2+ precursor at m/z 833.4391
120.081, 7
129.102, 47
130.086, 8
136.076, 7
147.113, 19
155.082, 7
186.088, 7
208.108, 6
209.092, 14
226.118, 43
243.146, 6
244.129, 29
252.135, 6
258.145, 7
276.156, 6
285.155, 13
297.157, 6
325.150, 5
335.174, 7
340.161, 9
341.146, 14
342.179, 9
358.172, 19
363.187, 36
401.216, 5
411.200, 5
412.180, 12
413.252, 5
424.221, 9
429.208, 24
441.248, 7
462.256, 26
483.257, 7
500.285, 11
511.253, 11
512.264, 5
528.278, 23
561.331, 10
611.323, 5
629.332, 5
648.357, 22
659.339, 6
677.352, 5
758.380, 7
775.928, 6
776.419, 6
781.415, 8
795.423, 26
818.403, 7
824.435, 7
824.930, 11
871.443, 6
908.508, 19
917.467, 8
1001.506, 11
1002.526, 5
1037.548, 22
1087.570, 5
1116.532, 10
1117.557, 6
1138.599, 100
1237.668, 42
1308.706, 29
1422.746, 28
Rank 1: DKNAVTELFSVVSEK (99%)
Monoisotopic mass: 1664.8621 Da
Precursor mass error: +0.9 ppm
Share of listed intensity explained: 78%
Backbone bonds with an ion: 13 of 14
Protein: Large ribosomal subunit protein bL17 (rplQ, A0A1H4NCD6)
Measured neutral mass: 1664.864 Da
Fragment annotation:
| m/z | ion |
|---|---|
| 120.08 | imm F |
| 129.10 | y1-H2O+ |
| 130.09 | y1-NH3+ |
| 147.11 | y1+ |
| 186.09 | internal-NA |
| 226.12 | b2-H2O+ |
| 243.15 | internal-KN |
| 244.13 | b2+ |
| 258.15 | y2-H2O+ |
| 276.16 | y2+ |
| 285.16 | internal-NAV |
| 340.16 | b3-H2O+ |
| 341.15 | b3-NH3+ |
| 358.17 | b3+ |
| 363.19 | y3+ |
| 401.22 | a4+ |
| 411.20 | b4-H2O+ |
| 412.18 | b4-NH3+ |
| 413.25 | internal-KNAV |
| 429.21 | b4+ |
| 462.26 | y4+ |
| 500.29 | a5+ |
| 511.25 | b5-NH3+ |
| 528.28 | b5+ |
| 629.33 | b6+ |
| 648.36 | y6+ |
| 775.93 | y14++ |
| 795.42 | y7+ |
| 824.44 | parent-H2O++ |
| 824.93 | parent-NH3++ |
| 908.51 | y8+ |
| 1037.55 | y9+ |
| 1138.60 | y10+ |
| 1237.67 | y11+ |
| 1308.71 | y12+ |
| 1422.75 | y13+ |

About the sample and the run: The sample comes from Maribacter sp. MAR_2009_72. Conditions of this sample: strain: MAR_2009_72 (DSM 29384); material: cells; medium: HaHa_100V with 0.3 g/L casamino acids; treatment: galactose; dose: 2 g/L; time: harvest at OD600 0.25. Proteolytic enzyme: trypsin. Instrument used: Q Exactive HF. Fragmentation used: HCD.